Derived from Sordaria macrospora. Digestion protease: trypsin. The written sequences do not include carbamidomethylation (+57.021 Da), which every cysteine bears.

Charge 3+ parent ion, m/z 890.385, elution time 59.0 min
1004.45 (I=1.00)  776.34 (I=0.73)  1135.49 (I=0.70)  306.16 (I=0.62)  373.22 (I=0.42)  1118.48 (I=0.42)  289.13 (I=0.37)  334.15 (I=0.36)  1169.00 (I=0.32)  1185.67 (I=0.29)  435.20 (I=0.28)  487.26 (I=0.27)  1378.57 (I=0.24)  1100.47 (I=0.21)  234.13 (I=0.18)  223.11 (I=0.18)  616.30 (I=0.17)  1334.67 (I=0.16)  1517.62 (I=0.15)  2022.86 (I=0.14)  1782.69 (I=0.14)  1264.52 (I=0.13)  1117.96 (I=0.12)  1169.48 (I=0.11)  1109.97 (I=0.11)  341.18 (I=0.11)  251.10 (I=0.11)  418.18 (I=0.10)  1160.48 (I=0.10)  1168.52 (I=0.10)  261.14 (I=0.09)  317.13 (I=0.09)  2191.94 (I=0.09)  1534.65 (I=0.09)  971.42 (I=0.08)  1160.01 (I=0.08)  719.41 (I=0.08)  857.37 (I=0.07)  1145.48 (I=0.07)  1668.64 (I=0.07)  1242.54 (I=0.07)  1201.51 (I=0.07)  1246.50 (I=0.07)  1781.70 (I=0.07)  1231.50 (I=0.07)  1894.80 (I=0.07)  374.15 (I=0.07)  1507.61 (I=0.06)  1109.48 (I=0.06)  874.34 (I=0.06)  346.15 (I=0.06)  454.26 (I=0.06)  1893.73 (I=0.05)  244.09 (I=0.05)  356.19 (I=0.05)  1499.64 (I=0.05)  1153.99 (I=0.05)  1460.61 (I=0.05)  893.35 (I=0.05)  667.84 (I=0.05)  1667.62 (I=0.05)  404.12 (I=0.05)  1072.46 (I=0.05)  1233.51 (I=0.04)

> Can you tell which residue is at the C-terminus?
Arginine, written R.

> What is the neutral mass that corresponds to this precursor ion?
The calculation (m/z − 1.00728) × 3 returns 2668.133 Da.

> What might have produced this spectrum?
WFTPDKLNCENEMLDCENPTR
Chance of being right: 0.99

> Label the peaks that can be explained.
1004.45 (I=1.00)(y8)  776.34 (I=0.73)(y6)  1135.49 (I=0.70)(y9)  306.16 (I=0.62)(a2)  373.22 (I=0.42)(y3)  1118.48 (I=0.42)(?)  289.13 (I=0.37)(?)  334.15 (I=0.36)(b2)  1169.00 (I=0.32)(?)  1185.67 (I=0.29)(?)  435.20 (I=0.28)(b3)  487.26 (I=0.27)(y4)  1378.57 (I=0.24)(y11)  1100.47 (I=0.21)(?)  234.13 (I=0.18)(?)  223.11 (I=0.18)(?)  616.30 (I=0.17)(y5)  1334.67 (I=0.16)(?)  1517.62 (I=0.15)(b12-17)  2022.86 (I=0.14)(y16)  1782.69 (I=0.14)(y14+i)  1264.52 (I=0.13)(y10)  1117.96 (I=0.12)(y18^2)  1169.48 (I=0.11)(?)  1109.97 (I=0.11)(?)  341.18 (I=0.11)(internal PDK)  251.10 (I=0.11)(?)  418.18 (I=0.10)(?)  1160.48 (I=0.10)(?)  1168.52 (I=0.10)(y19^2)  261.14 (I=0.09)(?)  317.13 (I=0.09)(?)  2191.94 (I=0.09)(?)  1534.65 (I=0.09)(b12)  971.42 (I=0.08)(?)  1160.01 (I=0.08)(?)  719.41 (I=0.08)(?)  857.37 (I=0.07)(?)  1145.48 (I=0.07)(?)  1668.64 (I=0.07)(?)  1242.54 (I=0.07)(?)  1201.51 (I=0.07)(?)  1246.50 (I=0.07)(y10-18)  1781.70 (I=0.07)(y14)  1231.50 (I=0.07)(?)  1894.80 (I=0.07)(?)  374.15 (I=0.07)(?)  1507.61 (I=0.06)(y12)  1109.48 (I=0.06)(y18-17^2)  874.34 (I=0.06)(y7-17)  346.15 (I=0.06)(?)  454.26 (I=0.06)(internal PDKL)  1893.73 (I=0.05)(?)  244.09 (I=0.05)(?)  356.19 (I=0.05)(y3-17)  1499.64 (I=0.05)(?)  1153.99 (I=0.05)(?)  1460.61 (I=0.05)(?)  893.35 (I=0.05)(?)  667.84 (I=0.05)(?)  1667.62 (I=0.05)(y13)  404.12 (I=0.05)(internal NCE)  1072.46 (I=0.05)(?)  1233.51 (I=0.04)(y20-17^2)

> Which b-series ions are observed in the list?
b2, b3 and b12.

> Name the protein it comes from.
Multicopper oxidase (SMACR_03042, A0A8S8ZTW7), residues 637 to 657.

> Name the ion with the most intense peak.
m/z 1004.45 is due to y8, that is, the last 8 residues (LDCENPTR), charge 1+.